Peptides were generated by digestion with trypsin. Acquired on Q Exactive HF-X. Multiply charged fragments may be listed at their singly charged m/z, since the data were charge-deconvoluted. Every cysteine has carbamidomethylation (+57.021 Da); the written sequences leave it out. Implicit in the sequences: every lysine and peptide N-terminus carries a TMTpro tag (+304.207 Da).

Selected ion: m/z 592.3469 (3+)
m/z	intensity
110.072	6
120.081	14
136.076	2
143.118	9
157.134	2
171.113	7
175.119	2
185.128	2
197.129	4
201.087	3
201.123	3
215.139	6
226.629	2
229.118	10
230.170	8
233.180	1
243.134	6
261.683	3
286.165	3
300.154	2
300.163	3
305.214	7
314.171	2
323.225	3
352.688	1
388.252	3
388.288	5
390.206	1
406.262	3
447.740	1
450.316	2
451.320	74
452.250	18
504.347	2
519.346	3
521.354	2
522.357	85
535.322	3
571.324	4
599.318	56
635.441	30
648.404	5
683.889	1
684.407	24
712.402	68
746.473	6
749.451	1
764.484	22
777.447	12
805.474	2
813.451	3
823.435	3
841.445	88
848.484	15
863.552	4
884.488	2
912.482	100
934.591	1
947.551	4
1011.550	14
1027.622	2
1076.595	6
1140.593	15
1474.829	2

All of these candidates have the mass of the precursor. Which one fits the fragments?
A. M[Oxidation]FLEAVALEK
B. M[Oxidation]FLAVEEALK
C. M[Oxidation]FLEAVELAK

It is C, M[Oxidation]FLEAVELAK. Matched b and y ions per candidate: 10 for A, 8 for B and 14 for C.

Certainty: very strong, 99%
Identified fragments: b5 = 912.482 | b4 = 841.445 | y2 = 522.357 | y1 = 451.320 | b3 = 712.402 | b2 = 599.318 | y3 = 635.441 | a3 = 684.407 | y4 = 764.484 | b1 = 452.250 | b5-CH4SO = 848.484 | b7 = 1140.593 | immonium F = 120.081 | b6 = 1011.550 | b4-CH4SO = 777.447 | int VE = 229.118 | int AV-CO = 143.118 | int AV = 171.113 | whole tag = 305.214 | int LE = 243.134 | int LE-CO = 215.139 | b7-CH4SO = 1076.595 | y4-H2O = 746.473 | b3-CH4SO = 648.404 | b6-CH4SO = 947.551 | y5 = 863.552 | a2 = 571.324 | b2-CH4SO = 535.322 | int VE-CO = 201.123 | b4-H2O = 823.435 | y2^2+ = 261.683 | int EA = 201.087 | a4 = 813.451 | a5 = 884.488 | int LA-CO = 157.134 | int LEA = 314.171 | int LA = 185.128 | int EAV = 300.154 | y2-H2O = 504.347 | y6 = 934.591